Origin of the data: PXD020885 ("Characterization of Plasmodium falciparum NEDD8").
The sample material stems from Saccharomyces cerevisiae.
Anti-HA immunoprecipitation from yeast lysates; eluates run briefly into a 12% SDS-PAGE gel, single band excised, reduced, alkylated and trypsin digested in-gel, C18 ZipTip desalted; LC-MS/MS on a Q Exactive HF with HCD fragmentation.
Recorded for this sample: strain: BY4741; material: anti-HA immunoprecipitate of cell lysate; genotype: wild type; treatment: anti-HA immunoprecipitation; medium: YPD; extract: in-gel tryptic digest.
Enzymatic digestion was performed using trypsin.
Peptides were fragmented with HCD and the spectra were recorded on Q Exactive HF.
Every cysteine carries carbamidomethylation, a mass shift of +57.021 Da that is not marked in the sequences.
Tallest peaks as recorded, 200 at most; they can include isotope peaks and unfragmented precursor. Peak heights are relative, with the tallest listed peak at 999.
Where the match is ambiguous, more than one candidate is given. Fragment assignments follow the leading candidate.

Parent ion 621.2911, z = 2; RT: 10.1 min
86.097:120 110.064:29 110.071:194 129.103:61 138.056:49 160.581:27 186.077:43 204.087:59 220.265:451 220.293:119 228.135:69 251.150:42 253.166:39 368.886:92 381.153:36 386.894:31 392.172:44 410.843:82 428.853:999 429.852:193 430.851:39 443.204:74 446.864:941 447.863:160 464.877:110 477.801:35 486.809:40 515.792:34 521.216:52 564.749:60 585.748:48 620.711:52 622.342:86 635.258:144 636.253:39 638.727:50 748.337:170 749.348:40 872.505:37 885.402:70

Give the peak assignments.
imm L/I	86.097
imm H	110.071
b_2	228.135
internal-NEH	381.153
y_3	392.172
y_7^2	443.204
y_4	521.216
y_9^2	564.749
y_5	635.258
y_6	748.337
y_7	885.402

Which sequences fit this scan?
  INEHLNEGCR | 0.99

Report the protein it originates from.
ER-derived vesicles protein ERV46 (ERV46, P39727), residues 198 to 207.

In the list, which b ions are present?
b2.

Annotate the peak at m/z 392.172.
m/z 392.172 corresponds to y_3, i.e. the last 3 residues (GCR), charge 1+.

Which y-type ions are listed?
y3, y4, y5, y6, y7 and y9.